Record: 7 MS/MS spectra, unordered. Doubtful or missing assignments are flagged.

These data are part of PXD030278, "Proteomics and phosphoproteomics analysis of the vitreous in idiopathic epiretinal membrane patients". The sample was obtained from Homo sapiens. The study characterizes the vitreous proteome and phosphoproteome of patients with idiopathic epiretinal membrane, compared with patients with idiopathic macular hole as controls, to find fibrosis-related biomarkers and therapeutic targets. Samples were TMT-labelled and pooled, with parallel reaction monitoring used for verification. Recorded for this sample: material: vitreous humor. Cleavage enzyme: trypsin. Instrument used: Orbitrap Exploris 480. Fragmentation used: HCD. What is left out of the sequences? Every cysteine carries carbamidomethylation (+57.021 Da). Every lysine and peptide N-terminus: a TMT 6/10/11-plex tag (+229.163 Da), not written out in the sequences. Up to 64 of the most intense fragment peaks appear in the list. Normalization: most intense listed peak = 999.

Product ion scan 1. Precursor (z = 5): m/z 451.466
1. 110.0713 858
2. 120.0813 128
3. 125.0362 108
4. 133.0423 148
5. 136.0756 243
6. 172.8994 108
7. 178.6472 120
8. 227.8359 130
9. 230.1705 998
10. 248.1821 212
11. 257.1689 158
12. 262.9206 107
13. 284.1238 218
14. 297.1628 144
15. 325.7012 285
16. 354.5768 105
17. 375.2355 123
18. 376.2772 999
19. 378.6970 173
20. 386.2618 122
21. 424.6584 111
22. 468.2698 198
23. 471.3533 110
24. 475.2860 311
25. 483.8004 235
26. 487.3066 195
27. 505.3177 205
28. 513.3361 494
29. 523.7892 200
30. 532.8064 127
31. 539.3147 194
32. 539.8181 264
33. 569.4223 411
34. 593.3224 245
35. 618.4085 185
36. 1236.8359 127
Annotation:
m/z 376.2772: y(1) +K
m/z 513.3361: y(2) +H
m/z 257.1689: y(2)++
m/z 325.7012: y(3)++ +H
m/z 375.2355: y(4)++ +V
m/z 468.2698: y(5)++ +W
m/z 569.4223: b(3) +LLL
m/z 475.2860: b(6)++ +HEN
m/z 539.3147: b(7)++ +Q
m/z 523.7892: y(6)-NH3++
m/z 110.0713: imm H
m/z 230.1705: intact tag
What it could be:
- LLLHENQLQWVHHK (prob. 99%)
Mods: only the fixed ones
Molecular formula: C99[13C]8H167N27[15N]2O24
Intensity explained: 57%
Source protein: Reticulon-4 receptor-like 1 (RTN4RL1, Q86UN2)
Residues: 202-215

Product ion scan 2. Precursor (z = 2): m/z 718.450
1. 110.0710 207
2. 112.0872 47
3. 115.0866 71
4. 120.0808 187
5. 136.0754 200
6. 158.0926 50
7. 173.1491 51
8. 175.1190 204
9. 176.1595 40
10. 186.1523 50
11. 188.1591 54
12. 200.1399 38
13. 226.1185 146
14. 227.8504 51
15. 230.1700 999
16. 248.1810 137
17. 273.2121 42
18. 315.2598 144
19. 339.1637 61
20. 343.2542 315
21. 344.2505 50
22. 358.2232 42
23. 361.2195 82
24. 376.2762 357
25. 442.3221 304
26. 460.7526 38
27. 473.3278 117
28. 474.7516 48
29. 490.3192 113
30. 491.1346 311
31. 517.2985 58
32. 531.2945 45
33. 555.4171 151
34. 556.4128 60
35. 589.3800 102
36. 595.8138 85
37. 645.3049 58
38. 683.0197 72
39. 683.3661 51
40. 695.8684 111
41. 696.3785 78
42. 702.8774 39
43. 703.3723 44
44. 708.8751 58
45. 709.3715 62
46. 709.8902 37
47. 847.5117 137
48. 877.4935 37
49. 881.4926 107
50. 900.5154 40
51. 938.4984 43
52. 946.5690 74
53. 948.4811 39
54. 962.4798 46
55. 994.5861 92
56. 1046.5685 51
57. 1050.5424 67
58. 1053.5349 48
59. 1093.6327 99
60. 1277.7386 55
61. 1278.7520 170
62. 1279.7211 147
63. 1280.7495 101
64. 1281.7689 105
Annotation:
m/z 376.2762: y(1) +K
m/z 490.3192: y(2) +N
m/z 589.3800: y(3) +V
m/z 881.4926: y(5) +YE
m/z 994.5861: y(6) +I
m/z 442.3221: b(2) +VI
m/z 847.5117: b(5) +IYE
m/z 136.0754: imm Y
m/z 230.1700: intact tag
What it could be:
- VIIYEVNK (prob. 80%)
- IVIYEVNK (prob. 15%)
The order of two neighbouring residues is in doubt.

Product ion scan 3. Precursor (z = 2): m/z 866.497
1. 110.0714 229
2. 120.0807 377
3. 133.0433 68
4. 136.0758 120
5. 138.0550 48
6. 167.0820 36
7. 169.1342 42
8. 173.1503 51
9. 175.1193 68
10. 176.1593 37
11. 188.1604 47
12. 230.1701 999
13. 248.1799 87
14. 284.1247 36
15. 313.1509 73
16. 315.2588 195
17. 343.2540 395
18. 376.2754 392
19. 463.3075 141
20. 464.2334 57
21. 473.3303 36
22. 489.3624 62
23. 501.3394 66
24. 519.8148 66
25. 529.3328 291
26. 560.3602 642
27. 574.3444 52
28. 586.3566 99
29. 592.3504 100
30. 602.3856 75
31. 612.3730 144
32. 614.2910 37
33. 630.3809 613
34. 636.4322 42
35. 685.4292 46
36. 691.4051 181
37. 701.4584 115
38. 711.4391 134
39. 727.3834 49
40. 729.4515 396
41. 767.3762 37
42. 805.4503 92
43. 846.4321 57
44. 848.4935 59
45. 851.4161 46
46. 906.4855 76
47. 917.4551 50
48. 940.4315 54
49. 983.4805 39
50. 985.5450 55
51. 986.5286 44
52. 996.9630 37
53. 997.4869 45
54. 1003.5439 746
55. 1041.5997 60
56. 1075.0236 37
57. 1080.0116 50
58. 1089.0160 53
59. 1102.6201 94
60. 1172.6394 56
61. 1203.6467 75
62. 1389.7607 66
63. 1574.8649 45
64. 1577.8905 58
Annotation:
m/z 376.2754: y(1) +K
m/z 463.3075: y(2) +S
m/z 560.3602: y(3) +P
m/z 691.4051: y(4) +M
m/z 805.4503: y(5) +N
m/z 906.4855: y(6) +T
m/z 1003.5439: y(7) +P
m/z 1102.6201: y(8) +V
m/z 1203.6467: y(9) +T
m/z 1389.7607: y(10) +W
m/z 343.2540: b(1) +L
m/z 529.3328: b(2) +W
m/z 630.3809: b(3) +T
m/z 729.4515: b(4) +V
m/z 1041.5997: b(7) +PTN
m/z 1172.6394: b(8) +M
m/z 985.5450: y(7)-H2O
m/z 986.5286: y(7)-NH3
m/z 612.3730: b(3)-H2O
m/z 711.4391: b(4)-H2O
m/z 315.2588: a(1)
m/z 501.3394: a(2)
m/z 602.3856: a(3)
m/z 701.4584: a(4)
m/z 313.1509: internal PTN
m/z 230.1701: intact tag
What it could be:
- LWTVPTNMPSK (prob. 99%)
Mods: only the fixed ones
Molecular formula: C74[13C]8H132N16[15N]2O20S
Intensity explained: 71%
Source protein: Oligodendrocyte-myelin glycoprotein (OMG, P23515)
Residues: 158-168

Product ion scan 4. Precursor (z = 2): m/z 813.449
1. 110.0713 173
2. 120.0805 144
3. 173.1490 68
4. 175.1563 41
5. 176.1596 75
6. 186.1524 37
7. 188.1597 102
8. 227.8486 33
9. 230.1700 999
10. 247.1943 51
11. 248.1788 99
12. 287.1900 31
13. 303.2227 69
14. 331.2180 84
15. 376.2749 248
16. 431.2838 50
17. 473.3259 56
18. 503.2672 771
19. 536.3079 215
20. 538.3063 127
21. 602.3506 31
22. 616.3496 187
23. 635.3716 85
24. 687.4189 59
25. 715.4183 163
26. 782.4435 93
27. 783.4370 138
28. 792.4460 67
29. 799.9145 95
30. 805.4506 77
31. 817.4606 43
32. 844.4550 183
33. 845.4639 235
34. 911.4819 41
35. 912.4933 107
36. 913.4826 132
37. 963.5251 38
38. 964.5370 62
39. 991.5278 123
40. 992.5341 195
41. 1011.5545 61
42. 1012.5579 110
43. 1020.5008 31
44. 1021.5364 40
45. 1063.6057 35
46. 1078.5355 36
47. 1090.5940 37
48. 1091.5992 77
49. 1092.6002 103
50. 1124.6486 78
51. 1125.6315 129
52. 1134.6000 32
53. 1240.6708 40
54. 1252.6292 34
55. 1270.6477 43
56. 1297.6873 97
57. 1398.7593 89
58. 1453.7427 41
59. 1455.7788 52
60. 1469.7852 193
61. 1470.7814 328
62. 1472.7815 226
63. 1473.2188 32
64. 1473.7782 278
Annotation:
m/z 376.2749: y(1) +K
m/z 536.3079: y(2) +C
m/z 635.3716: y(3) +V
m/z 782.4435: y(4) +F
m/z 911.4819: y(5) +E
m/z 331.2180: b(1) +T
m/z 503.2672: b(3) +GD
m/z 616.3496: b(4) +I
m/z 715.4183: b(5) +V
m/z 844.4550: b(6) +E
m/z 991.5278: b(7) +F
m/z 1090.5940: b(8) +V
m/z 992.5341: y(6)-H2O
m/z 303.2227: a(1)
m/z 687.4189: a(5)
m/z 120.0805: imm F
m/z 230.1700: intact tag
What it could be:
- TGDIVEFVCK (prob. 99%)
Mods: only the fixed ones
Molecular formula: C67[13C]8H122N14[15N]2O21S
Intensity explained: 47%
Source protein: Complement factor H-related protein 2 (CFHR2, P36980)
Residues: 233-242

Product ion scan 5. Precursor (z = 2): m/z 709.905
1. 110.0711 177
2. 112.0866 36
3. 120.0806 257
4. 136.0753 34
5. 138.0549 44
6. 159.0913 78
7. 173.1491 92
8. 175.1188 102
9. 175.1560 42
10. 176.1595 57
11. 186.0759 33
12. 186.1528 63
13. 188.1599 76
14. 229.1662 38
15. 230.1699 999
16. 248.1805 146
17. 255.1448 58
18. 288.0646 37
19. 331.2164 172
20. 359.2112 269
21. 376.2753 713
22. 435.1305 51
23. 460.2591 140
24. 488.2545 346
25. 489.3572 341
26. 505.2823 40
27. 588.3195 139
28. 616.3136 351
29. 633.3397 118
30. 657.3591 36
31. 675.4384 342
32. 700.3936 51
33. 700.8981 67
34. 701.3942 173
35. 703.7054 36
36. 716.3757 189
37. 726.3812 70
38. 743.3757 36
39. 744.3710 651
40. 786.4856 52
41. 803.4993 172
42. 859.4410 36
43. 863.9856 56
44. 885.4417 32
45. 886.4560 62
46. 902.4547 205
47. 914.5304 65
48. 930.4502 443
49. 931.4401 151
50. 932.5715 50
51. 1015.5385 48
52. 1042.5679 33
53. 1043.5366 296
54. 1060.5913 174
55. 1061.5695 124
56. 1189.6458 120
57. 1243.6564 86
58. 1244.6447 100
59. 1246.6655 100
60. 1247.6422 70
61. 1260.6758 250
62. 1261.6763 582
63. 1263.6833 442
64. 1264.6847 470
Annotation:
m/z 376.2753: y(1) +K
m/z 489.3572: y(2) +I
m/z 675.4384: y(3) +W
m/z 803.4993: y(4) +Q
m/z 1060.5913: y(6) +EQ
m/z 359.2112: b(1) +E
m/z 488.2545: b(2) +E
m/z 616.3136: b(3) +Q
m/z 744.3710: b(4) +Q
m/z 930.4502: b(5) +W
m/z 1043.5366: b(6) +I
m/z 914.5304: y(5)-NH3
m/z 331.2164: a(1)
m/z 460.2591: a(2)
m/z 588.3195: a(3)
m/z 716.3757: a(4)
m/z 902.4547: a(5)
m/z 1015.5385: a(6)
m/z 700.8981: precursor-H2O++
m/z 701.3942: precursor-NH3++
m/z 159.0913: imm W
m/z 230.1699: intact tag
What it could be:
- EEQQWIK (prob. 99%)
Mods: only the fixed ones
Molecular formula: C59[13C]8H105N13[15N]2O18
Intensity explained: 58%
Source protein: Collectin-12 (COLEC12, Q5KU26)
Residues: 649-655

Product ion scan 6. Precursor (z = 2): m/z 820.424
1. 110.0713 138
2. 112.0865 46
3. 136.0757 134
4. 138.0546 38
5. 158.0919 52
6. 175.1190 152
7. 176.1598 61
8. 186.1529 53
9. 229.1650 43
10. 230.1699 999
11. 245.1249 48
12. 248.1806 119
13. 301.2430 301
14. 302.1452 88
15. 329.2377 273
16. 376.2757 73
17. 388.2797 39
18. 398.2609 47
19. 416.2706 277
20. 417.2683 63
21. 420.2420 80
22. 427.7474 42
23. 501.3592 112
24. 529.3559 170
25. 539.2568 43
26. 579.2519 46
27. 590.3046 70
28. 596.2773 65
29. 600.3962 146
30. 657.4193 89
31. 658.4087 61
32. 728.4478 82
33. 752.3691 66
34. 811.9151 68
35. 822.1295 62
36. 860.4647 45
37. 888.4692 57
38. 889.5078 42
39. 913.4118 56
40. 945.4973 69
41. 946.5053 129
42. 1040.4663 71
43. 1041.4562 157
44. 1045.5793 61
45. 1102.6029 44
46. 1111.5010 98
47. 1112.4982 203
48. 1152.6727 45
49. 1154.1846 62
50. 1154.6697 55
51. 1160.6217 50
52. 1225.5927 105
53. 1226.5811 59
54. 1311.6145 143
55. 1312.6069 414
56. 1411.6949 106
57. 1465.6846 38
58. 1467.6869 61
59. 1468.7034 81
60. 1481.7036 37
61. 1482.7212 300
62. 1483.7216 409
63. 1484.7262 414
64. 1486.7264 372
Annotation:
m/z 175.1190: y(1) +R
m/z 539.2568: y(5)
m/z 596.2773: y(6) +G
m/z 752.3691: y(8) +GV
m/z 1040.4663: y(11) +GAC
m/z 1111.5010: y(12) +A
m/z 1311.6145: y(14) +SL
m/z 329.2377: b(1) +V
m/z 416.2706: b(2) +S
m/z 529.3559: b(3) +L
m/z 600.3962: b(4) +A
m/z 657.4193: b(5) +G
m/z 728.4478: b(6) +A
m/z 888.4692: b(7) +C
m/z 945.4973: b(8) +G
m/z 158.0919: y(1)-NH3
m/z 245.1249: y(2)-NH3
m/z 302.1452: y(3)-NH3
m/z 579.2519: y(6)-NH3
m/z 398.2609: b(2)-H2O
m/z 301.2430: a(1)
m/z 388.2797: a(2)
m/z 501.3592: a(3)
m/z 811.9151: precursor-NH3++
m/z 112.0865: imm R-NH3
m/z 136.0757: imm Y
m/z 230.1699: intact tag
What it could be:
- VSLAGACGVGGYGSR (prob. 99%)
Mods: only the fixed ones
Molecular formula: C66[13C]4H115N20[15N]O22S
Intensity explained: 47%
Source protein: Keratin, type II cytoskeletal 5 (KRT5, P13647)
Residues: 49-63

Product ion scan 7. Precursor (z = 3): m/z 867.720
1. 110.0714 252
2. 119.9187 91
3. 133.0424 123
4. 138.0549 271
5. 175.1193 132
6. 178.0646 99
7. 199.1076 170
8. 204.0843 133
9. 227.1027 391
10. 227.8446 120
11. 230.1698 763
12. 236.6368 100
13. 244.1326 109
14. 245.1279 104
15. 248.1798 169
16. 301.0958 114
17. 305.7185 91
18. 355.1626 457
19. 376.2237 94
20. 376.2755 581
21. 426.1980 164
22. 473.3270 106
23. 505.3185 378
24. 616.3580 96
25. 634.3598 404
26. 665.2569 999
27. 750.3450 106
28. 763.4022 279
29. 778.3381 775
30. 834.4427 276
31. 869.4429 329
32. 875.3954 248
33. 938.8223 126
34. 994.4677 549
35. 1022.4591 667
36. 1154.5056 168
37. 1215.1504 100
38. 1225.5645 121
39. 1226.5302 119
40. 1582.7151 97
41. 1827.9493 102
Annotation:
m/z 376.2755: y(1) +K
m/z 505.3185: y(2) +E
m/z 634.3598: y(3) +E
m/z 763.4022: y(4) +E
m/z 834.4427: y(5) +A
m/z 994.4677: y(6) +C
m/z 1154.5056: y(7) +C
m/z 665.2569: b(3) +CCD
m/z 778.3381: b(4) +L
m/z 875.3954: b(5) +P
m/z 1022.4591: b(6) +F
m/z 616.3580: y(3)-H2O
m/z 750.3450: a(4)
m/z 199.1076: internal PE-CO
m/z 227.1027: internal PE
m/z 245.1279: internal PF
m/z 355.1626: internal PEQ
m/z 426.1980: internal PEQA
m/z 133.0424: imm C(cam)
m/z 230.1698: intact tag
What it could be:
- CCDLPFPEQACCAEEEK (prob. 99%)
Mods: only the fixed ones
Molecular formula: C102[13C]8H171N25[15N]2O37S4
Intensity explained: 73%
Source protein: Extracellular matrix protein 1 (ECM1, Q16610)
Residues: 449-465